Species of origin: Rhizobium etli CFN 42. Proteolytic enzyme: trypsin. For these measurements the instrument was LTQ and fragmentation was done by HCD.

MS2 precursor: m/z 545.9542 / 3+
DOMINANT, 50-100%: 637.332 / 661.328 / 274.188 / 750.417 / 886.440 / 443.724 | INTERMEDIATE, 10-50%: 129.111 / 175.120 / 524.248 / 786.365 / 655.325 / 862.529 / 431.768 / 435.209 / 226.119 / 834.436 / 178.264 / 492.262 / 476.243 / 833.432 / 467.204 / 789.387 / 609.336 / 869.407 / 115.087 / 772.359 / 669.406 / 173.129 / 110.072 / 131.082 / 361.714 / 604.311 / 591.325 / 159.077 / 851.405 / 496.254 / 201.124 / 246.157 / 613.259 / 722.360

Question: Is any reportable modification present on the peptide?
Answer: Modifications to report: none.

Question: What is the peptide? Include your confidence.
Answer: LSDAHLIPQGQSDVR
Confidence in the match: firm

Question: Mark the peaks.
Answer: 175.12 [y1], 274.19 [y2], 476.24 [y4], 604.31 [y5], 661.33 [y6], 789.39 [y7], 886.44 [y8], 443.72 [y8(2+)], 201.12 [b2], 524.25 [b5], 637.33 [b6], 750.42 [b7], 772.36 [y7-17], 869.41 [y8-17], 435.21 [y8-17(2+)], 722.36 [b14-18(2+)], 173.13 [a2], 496.25 [a5], 609.34 [a6], 226.12 [PQ internal], 613.26 [PQGQSD internal], 110.07 [imm. H]

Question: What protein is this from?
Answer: Probable polysaccharide synthesis/transport transmembrane protein (RHE_CH01562, Q2K9X2), residues 620 to 634.

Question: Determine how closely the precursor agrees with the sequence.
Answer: Error +1.9 ppm vs. calculated m/z 545.9532.

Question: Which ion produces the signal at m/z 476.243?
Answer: The ion observed at m/z 476.243 is y4. It represents the last 4 residues (SDVR), charge 1+.

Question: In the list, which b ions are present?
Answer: b2, b5, b6 and b7.